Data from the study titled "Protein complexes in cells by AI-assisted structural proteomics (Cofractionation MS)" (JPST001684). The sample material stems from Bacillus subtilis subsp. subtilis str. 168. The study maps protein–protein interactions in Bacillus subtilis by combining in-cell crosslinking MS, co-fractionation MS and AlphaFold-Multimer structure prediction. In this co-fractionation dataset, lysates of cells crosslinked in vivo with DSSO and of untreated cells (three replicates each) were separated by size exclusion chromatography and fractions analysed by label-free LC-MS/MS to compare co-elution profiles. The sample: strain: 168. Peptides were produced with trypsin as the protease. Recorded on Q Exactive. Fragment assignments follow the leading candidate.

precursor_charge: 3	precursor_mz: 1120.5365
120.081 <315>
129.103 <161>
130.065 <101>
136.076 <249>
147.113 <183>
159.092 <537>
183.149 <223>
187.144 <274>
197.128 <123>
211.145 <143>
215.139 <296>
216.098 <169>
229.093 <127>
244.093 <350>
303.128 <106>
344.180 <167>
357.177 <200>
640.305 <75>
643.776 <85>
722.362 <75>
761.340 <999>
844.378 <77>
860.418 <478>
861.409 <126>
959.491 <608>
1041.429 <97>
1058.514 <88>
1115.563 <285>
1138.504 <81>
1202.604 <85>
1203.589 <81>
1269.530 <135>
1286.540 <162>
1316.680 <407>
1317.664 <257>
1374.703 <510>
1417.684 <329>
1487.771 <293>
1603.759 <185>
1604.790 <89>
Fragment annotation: 147.11 -> y1 +K, 761.34 -> y7, 860.42 -> y8 +V, 959.49 -> y9 +V, 1115.56 -> y11 +GV, 1202.60 -> y12 +S, 1417.68 -> y14 +TN, 1603.76 -> y15 +W, 244.09 -> b2 +NE, 357.18 -> b3 +I, 844.38 -> b7, 1286.54 -> b11, 129.10 -> y1-H2O, 1041.43 -> b9-NH3, 1269.53 -> b11-NH3, 216.10 -> a2, 183.15 -> int. PL-CO, 211.15 -> int. PL, 229.09 -> int. NN, 303.13 -> int. TNS, 120.08 -> F immonium, 159.09 -> W immonium
Proposed peptides:
  NEINNQMDVNNPLFLWTNSGVVVGENENAK | 90%
Modifications: none; Formula: C144H223N41O50S; Error: -0.3 ppm; Share of listed intensity explained: 64%; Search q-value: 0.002; From protein: Aryl-phospho-beta-D-glucosidase BglA (bglA, P42973); Position in protein: 175-204; Species: Bacillus subtilis; Precursor neutral mass: 3358.588 Da; Specificity: one end was not made by the enzyme; Stretches of unproven order: N1-E2, N4-M7, D8-N11, P12-L15, T17-N18, G20-V21, G24-A29